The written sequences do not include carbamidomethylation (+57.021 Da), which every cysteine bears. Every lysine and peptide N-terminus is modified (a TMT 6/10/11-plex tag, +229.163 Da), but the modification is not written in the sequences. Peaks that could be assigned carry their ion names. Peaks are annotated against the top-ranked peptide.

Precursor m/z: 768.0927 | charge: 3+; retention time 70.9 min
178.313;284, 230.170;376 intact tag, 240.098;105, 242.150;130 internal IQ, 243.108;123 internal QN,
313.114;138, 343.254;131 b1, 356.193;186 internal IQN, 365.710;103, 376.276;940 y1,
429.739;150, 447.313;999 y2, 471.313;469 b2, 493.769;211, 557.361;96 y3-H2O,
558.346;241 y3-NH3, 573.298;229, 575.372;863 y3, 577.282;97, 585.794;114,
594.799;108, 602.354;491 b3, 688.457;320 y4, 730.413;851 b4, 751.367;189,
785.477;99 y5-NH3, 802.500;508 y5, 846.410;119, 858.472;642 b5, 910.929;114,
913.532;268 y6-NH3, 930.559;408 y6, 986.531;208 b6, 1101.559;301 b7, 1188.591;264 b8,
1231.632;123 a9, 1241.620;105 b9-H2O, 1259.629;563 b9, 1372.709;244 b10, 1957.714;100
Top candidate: LQMQQQDSAIQNLQAK
Match confidence: almost certain
Molecular formula: C92[13C]8H170N26[15N]2O31S; Precursor error: +2.0 ppm; Share of listed intensity explained: 83%; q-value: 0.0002; Neutral mass: 2301.256 Da; Order not fixed by the main ion series: none

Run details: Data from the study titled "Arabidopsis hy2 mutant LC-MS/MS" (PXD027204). The sample was prepared from Arabidopsis thaliana. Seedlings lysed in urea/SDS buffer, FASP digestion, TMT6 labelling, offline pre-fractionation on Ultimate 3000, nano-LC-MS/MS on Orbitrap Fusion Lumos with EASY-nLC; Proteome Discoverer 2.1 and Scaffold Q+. enzyme=trypsin. Fragmentation was carried out by HCD, with Orbitrap Fusion Lumos as the instrument.